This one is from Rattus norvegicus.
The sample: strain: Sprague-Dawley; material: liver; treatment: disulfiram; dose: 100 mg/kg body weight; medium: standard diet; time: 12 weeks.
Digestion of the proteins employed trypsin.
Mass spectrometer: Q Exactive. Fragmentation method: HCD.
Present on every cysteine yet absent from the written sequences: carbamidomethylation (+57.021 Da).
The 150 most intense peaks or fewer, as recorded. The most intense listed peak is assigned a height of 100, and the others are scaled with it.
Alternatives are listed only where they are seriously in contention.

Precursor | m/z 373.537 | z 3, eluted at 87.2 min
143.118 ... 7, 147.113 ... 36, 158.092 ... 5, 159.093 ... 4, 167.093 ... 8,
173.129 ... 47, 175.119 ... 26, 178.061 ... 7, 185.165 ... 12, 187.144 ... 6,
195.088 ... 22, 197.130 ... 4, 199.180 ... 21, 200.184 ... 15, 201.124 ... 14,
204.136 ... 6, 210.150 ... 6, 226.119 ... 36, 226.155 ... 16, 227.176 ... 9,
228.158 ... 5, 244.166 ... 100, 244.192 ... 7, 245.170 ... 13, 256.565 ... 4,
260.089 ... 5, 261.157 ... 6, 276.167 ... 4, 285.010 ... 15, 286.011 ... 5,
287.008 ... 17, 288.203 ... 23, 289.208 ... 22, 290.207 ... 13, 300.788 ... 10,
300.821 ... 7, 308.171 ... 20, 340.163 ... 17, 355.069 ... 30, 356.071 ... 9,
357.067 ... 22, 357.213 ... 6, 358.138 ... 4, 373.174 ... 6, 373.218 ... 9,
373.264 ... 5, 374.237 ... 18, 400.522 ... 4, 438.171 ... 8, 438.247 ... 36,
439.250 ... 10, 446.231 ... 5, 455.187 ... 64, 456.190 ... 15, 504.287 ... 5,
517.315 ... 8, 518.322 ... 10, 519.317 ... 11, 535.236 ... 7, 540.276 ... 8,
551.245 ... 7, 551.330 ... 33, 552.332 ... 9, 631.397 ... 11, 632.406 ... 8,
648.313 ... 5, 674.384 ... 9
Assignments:
  147.11 y1
  226.12 b2
  226.16 y2-H2O
  244.17 y2
  245.17 y2 iso1
  276.17 y5 2+
  308.17 LGH internal
  340.16 b3
  358.14 QND internal
  438.25 y4
  439.25 y4 iso1
  455.19 b4
  456.19 b4 iso1
  551.25 b5-NH3
  551.33 y5
  552.33 y5 iso1
Sequences that fit:
#1 PQNDLLGHPK 50%
#2 PQNDILGHPK 50%
Measured neutral mass: 1117.589 Da